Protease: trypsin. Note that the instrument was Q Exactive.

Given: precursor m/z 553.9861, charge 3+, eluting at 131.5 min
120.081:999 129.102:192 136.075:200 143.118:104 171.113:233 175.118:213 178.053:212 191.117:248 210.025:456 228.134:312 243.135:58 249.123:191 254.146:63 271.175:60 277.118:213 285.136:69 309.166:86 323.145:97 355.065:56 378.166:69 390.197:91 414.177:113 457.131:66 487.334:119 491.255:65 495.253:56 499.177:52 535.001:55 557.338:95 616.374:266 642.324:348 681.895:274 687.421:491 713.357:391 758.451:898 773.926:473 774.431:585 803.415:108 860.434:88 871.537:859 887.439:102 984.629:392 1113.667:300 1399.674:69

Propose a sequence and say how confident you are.
1. LGGATFEILAAEALKR - high, 99%

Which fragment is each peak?
120.081 = imm F; 143.118 = a2; 171.113 = b2; 175.118 = y1; 228.134 = b3; 243.135 = internal EI; 249.123 = internal TF; 277.118 = internal FE; 378.166 = internal TFE; 487.334 = y4; 557.338 = y10^2; 616.374 = y5; 687.421 = y6; 758.451 = y7; 773.926 = y15^2; 774.431 = y15^2 13C; 871.537 = y8; 984.629 = y9; 1113.667 = y10